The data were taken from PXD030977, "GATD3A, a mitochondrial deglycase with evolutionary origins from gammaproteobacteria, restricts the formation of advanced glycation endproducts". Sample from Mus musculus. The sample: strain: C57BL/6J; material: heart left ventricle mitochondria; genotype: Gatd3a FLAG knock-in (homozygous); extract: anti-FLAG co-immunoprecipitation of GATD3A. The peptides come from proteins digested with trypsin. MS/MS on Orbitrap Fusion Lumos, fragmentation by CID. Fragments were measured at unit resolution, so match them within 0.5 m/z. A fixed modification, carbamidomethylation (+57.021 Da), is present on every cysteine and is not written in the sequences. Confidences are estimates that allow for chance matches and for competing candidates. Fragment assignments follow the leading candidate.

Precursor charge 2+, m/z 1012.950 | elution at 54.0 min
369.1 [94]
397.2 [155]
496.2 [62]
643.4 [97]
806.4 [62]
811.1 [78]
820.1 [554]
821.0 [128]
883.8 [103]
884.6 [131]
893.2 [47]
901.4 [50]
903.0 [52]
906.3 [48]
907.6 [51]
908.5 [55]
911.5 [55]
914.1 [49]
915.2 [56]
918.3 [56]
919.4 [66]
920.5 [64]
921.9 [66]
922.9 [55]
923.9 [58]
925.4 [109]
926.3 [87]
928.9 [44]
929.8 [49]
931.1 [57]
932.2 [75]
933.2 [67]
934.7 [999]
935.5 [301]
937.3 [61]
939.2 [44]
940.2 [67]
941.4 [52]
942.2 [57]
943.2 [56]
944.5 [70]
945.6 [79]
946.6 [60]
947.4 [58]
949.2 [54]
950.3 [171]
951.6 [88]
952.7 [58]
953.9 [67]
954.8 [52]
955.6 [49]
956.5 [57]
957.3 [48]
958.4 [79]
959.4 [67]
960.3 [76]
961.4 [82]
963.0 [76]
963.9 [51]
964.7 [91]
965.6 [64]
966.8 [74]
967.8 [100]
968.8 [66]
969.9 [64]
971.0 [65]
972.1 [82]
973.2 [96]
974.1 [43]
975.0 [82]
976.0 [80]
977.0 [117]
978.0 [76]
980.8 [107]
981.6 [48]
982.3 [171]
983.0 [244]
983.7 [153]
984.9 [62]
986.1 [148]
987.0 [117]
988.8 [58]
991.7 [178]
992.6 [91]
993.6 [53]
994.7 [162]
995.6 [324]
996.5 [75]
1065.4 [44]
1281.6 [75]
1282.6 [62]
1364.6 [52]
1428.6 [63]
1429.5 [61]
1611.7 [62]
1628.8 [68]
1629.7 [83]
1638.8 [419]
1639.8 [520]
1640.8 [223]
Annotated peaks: b3-H2O at 369.1 | y3 at 397.2 | y4 at 496.2 | y5 at 643.4 | y6 at 806.4 | y14(2+) at 820.1 | y15(2+) at 883.8 | y16-H2O(2+) at 925.4 | y16(2+) at 934.7 | y8 at 950.3 | b8 at 960.3 | y9 at 1065.4 | y11 at 1281.6 | y11+i at 1282.6 | b12-H2O at 1364.6 | y12 at 1428.6 | y12+i at 1429.5 | b14-NH3 at 1611.7 | b14 at 1628.8 | b14+i at 1629.7 | y14 at 1638.8 | y14+i at 1639.8
Sequence: [+43.0058]-NTQPIM[+15.9949]DTDGSYFVYSK - fair, 80%